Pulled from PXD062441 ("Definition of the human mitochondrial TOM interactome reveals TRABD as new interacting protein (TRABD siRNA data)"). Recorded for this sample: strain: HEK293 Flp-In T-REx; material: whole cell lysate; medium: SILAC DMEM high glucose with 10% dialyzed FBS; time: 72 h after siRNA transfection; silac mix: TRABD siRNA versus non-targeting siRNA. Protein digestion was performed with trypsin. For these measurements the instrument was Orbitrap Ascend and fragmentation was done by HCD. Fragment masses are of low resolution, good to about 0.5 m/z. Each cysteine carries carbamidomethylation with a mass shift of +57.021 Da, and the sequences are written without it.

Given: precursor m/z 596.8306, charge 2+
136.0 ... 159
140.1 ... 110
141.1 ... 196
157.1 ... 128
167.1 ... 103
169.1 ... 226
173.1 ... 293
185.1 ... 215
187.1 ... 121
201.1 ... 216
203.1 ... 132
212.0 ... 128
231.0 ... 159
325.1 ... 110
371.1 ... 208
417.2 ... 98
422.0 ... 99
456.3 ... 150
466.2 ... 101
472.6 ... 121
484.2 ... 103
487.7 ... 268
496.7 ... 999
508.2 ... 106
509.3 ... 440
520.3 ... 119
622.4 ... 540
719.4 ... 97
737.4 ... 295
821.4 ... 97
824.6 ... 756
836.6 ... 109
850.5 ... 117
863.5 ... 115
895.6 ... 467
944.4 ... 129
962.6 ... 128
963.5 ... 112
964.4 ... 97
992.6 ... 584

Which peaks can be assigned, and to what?
y1 185.1, y4 509.3, y5 622.4, y6 737.4, y7 824.6, y8 895.6, y9 992.6, y9(2+) 496.7, b2 201.1, b5 456.3, y1-H2O 167.1, y6-H2O 719.4, a2 173.1

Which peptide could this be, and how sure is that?
SIPASDLPQVR(+10)
Match confidence: very high, 99%

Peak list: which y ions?
y1, y4, y5, y6, y7, y8 and y9.

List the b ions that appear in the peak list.
b2 and b5.

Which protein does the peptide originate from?
Unconventional myosin-Id (MYO1D, O94832), residues 791 to 801.